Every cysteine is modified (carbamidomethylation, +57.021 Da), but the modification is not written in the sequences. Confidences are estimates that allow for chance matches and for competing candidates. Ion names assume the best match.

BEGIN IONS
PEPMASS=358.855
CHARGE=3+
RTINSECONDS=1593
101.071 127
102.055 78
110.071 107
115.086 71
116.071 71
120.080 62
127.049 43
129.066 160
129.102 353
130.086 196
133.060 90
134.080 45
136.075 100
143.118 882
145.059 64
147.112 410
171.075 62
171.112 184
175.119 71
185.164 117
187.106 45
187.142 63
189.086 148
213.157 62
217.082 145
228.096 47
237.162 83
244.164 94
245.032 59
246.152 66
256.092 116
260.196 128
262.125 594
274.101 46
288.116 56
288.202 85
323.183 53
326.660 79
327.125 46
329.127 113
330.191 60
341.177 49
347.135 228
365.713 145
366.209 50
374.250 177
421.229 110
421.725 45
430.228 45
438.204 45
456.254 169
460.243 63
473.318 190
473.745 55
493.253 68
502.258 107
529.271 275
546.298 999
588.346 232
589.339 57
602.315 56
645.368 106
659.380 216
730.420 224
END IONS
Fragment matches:
- y1, 147.112
- y3, 374.250
- y4, 473.318
- y4++, 237.162
- y5, 588.346
- y6, 659.380
- y6++, 330.191
- y7, 730.420
- y7++, 365.713
- y8++, 430.228
- y9++, 473.745
- y10++, 502.258
- b2, 129.066
- y1-H2O, 129.102
- y1-NH3, 130.086
- y8-H2O++, 421.229
- y8-NH3++, 421.725
- y10-H2O++, 493.253
- b4-H2O, 327.125
- a2, 101.071
- internal GSE-H2O, 256.092
- internal GSE, 274.101
- internal SEA, 288.116
- Imm-E, 102.055
Best hit: AGSEAADVARK (99%)
Mods: none
Chemical formula: C43H75N15O17
Cleavages seen: 9 of 10
Protein: A-kinase anchor protein 5 (AKAP5, P24588)
Location: 51-61
Species: Homo sapiens
Observed mass: 1073.543 Da

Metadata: Organism(s): Homo sapiens. Experimental condition: material: colorectal tissue, microdissected cells (FFPE); clinical group: normal mucosa. Digestion enzyme: trypsin. Which fragmentation method? HCD.